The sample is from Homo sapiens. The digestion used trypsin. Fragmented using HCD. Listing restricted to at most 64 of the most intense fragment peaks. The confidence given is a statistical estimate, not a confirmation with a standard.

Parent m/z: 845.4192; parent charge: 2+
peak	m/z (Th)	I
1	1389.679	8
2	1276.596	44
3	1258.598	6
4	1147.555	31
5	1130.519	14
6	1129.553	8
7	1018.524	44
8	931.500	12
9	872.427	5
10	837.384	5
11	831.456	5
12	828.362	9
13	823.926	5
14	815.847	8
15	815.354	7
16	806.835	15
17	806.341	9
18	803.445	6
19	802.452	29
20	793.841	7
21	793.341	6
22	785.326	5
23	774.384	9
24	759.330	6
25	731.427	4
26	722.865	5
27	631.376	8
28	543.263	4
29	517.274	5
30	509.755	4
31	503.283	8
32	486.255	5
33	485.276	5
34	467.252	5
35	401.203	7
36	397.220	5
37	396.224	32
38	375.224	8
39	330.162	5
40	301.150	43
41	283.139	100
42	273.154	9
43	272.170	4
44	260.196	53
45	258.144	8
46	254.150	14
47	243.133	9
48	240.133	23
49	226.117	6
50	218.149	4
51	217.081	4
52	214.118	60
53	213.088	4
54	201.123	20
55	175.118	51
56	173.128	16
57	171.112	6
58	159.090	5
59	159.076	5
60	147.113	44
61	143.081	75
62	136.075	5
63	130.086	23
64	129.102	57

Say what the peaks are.
147.11 (y(1) +K) | 260.20 (y(2) +L) | 375.22 (y(3) +D) | 503.28 (y(4) +Q) | 631.38 (y(5) +K) | 1018.52 (y(9)) | 509.76 (y(9)^2) | 1147.56 (y(10) +E) | 1276.60 (y(11) +E) | 1389.68 (y(12) +L) | 774.38 (y(14)^2 +AS) | 143.08 (b(1) +(+43.01)-V) | 214.12 (b(2) +A) | 301.15 (b(3) +S) | 129.10 (y(1)-H2O) | 130.09 (y(1)-NH3) | 485.28 (y(4)-H2O) | 486.26 (y(4)-NH3) | 1129.55 (y(10)-H2O) | 1130.52 (y(10)-NH3) | 1258.60 (y(11)-H2O) | 283.14 (b(3)-H2O) | 396.22 (b(4)-H2O) | 273.15 (a(3)) | 159.08 (int(AS)) | 173.13 (int(SL-CO)) | 201.12 (int(SL)) | 217.08 (int(ES)) | 243.13 (int(LE)) | 401.20 (int(ASLE))

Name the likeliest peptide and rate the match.
  (+43.01)-VASLEESEGNKQDLK, 0.99

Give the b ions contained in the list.
b1, b2 and b3.

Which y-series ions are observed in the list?
y1, y2, y3, y4, y5, y9, y10, y11, y12 and y14.

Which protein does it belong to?
Cytoskeleton-associated protein 4 (CKAP4, Q07065), residues 273 to 287.